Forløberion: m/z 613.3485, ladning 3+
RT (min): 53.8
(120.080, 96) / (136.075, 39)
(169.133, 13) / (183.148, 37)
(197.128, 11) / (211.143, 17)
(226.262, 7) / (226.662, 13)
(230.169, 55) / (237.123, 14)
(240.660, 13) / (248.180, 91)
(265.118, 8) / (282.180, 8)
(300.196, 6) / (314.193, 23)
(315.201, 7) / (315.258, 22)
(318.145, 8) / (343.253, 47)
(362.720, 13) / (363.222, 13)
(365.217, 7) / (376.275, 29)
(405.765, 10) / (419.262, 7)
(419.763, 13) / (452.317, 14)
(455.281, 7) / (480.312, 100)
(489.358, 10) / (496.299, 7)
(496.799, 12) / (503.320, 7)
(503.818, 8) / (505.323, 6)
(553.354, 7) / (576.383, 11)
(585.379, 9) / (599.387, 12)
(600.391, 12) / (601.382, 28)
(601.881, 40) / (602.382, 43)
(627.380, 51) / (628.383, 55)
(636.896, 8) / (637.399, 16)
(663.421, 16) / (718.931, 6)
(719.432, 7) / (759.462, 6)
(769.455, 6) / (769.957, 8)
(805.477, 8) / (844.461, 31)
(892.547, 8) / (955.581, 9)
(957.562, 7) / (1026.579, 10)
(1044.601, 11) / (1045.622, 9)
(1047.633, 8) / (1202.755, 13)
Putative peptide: [TMT6plex]-LLESGDLSMSSIK[TMT6plex], 99%
Elemental formula: C74[13C]8H142N16[15N]2O26S
Theoretical neutral mass: 1837.0272 Da
Precursor mass error: -1.9 ppm
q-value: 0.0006
Protein match: AP-3 complex subunit delta-1 (AP3D1, O14617)
Organism: Homo sapiens
Order not fixed by the main ion series: L2-E3, S4-D6, L7-M9
Assigned peaks: 230.169: intact tag, 315.258: a1, 343.253: b1, 376.275: y1, 489.358: y2, 585.379: b3, 663.421: y4, 844.461: b6

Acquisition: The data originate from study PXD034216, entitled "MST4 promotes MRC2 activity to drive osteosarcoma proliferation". Taxon: Homo sapiens. Experimental condition: strain: SaOS-2; material: osteosarcoma cells; tmt mix: MST4 overexpression and empty vector control, three replicates each. Digestion protease: trypsin. Measured on Orbitrap Fusion (HCD).